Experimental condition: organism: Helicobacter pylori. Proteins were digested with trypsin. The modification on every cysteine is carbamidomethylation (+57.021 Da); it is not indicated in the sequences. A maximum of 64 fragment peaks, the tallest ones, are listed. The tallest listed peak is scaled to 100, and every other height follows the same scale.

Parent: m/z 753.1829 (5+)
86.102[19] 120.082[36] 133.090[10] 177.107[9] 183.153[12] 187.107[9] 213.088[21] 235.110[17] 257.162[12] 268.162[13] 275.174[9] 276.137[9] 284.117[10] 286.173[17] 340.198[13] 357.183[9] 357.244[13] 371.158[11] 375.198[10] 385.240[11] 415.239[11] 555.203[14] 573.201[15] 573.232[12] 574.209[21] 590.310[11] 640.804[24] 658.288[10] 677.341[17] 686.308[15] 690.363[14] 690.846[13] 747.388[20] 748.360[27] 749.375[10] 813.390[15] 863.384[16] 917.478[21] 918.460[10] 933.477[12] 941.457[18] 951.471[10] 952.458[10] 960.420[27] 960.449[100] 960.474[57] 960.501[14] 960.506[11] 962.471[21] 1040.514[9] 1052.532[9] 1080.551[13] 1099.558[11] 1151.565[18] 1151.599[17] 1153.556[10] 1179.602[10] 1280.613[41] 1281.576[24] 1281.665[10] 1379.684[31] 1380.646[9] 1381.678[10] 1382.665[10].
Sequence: VSVVFQSFGFVPIETPHLEYAEVLLPDASSDIQK (prob. 60%)
Observed mass: 3760.878 Da
Assigned peaks: 120.082 (imm F) | 187.107 (b2) | 268.162 (b3-H2O) | 275.174 (y2) | 286.173 (b3) | 385.240 (b4) | 590.310 (y5) | 677.341 (y6) | 747.388 (b7) | 933.477 (b9-H2O) | 951.471 (b9) | 960.474 (y9) | 1080.551 (b10-H2O) | 1179.602 (b11-H2O)